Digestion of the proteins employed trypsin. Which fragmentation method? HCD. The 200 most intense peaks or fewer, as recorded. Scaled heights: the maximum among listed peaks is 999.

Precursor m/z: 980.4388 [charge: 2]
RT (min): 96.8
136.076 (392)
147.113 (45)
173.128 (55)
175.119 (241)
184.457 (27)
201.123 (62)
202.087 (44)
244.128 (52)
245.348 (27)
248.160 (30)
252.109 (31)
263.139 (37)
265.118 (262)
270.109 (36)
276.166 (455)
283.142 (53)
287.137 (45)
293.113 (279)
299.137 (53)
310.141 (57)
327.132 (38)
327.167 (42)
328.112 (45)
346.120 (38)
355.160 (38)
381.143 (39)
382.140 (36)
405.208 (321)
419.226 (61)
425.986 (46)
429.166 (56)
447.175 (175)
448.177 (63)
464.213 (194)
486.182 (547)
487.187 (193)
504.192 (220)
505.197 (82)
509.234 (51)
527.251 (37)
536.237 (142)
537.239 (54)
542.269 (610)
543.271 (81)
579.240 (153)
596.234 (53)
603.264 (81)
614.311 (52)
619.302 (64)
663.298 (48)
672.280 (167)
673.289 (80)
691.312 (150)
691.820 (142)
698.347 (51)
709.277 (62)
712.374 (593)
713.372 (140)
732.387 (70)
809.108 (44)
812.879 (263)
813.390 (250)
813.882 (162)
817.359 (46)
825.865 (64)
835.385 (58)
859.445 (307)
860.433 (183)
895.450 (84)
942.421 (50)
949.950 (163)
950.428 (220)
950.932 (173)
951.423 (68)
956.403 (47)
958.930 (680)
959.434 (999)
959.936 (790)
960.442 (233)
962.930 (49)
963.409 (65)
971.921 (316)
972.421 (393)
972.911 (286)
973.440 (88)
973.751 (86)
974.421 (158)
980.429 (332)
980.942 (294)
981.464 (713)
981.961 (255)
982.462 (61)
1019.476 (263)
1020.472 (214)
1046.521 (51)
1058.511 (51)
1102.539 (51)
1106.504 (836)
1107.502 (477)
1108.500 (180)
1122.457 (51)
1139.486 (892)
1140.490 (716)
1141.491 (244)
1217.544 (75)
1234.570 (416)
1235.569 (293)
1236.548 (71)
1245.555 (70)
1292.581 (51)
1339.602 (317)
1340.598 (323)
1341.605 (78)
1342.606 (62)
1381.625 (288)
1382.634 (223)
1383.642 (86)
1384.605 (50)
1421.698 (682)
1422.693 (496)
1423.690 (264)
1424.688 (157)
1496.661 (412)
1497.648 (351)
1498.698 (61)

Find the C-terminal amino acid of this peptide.
Arginine, i.e. R.

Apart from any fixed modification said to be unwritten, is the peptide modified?
Yes. The peptide carries the following: carbamylation on the N-terminus and carbamidomethylation on C8.

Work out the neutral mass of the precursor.
1958.863 Da = 2 × (m/z − 1.00728).

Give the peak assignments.
136.08 is Imm-Y; 175.12 is y(1); 244.13 is int(KD); 276.17 is y(2); 405.21 is y(3); 464.21 is b(3); 542.27 is y(4); 543.27 is y(4) 13C; 579.24 is b(4); 691.31 is y(11)++; 691.82 is y(11)++ 13C; 709.28 is b(5)-NH3; 712.37 is y(6); 713.37 is y(6) 13C; 812.88 is y(13)++; 859.45 is y(7); 971.92 is p-NH3++; 972.42 is p-NH3++ 13C; 1019.48 is y(8); 1020.47 is y(8) 13C; 1106.50 is y(9); 1107.50 is y(9) 13C; 1108.50 is y(9) 13C2; 1217.54 is y(10)-NH3; 1234.57 is y(10); 1235.57 is y(10) 13C; 1381.63 is y(11); 1382.63 is y(11) 13C; 1383.64 is y(11) 13C2; 1496.66 is y(12)

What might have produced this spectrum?
(carb)-YEKDFQSC(cam)FGLHETR
Estimated probability: 0.99

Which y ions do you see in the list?
y1, y2, y3, y4, y6, y7, y8, y9, y10, y11, y12 and y13.

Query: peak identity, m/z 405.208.
Peak at m/z 405.208, assigned y(3): the last 3 residues (ETR), charge 1+.